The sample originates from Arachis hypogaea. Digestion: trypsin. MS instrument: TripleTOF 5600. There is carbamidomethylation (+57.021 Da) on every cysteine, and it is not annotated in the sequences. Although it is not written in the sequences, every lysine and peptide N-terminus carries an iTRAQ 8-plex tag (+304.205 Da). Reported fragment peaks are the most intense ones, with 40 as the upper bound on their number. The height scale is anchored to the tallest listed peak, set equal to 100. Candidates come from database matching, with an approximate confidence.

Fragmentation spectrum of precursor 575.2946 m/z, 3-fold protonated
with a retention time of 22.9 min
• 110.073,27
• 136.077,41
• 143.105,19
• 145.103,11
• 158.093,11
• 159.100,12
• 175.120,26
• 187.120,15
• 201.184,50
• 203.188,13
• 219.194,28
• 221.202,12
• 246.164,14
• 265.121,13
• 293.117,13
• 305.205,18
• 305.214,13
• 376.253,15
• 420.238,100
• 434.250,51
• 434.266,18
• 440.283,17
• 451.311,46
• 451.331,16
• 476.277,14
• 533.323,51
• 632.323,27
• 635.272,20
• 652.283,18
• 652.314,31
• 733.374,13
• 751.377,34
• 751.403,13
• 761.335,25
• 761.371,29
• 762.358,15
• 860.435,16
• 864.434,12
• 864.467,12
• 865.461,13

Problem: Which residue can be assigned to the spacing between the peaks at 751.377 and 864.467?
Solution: It works out to 113.090, which fits leucine or isoleucine (L/I) (residue mass 113.084).

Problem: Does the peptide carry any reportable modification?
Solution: No, nothing to report.

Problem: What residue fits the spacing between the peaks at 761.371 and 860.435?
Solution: With a residue mass of 99.068, valine (V) matches the gap of 99.064.

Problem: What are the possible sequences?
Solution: DPDEVLVNYEAR
Conf.: 99%

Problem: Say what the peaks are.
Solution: 136.077 -> imm(Y), 158.093 -> y1-NH3, 175.120 -> y1, 305.214 -> intact tag, 420.238 -> b1, 632.323 -> b3, 635.272 -> y5-NH3, 652.314 -> y5, 733.374 -> y6-H2O, 751.377 -> y6, 761.371 -> b4, 860.435 -> b5, 864.467 -> y7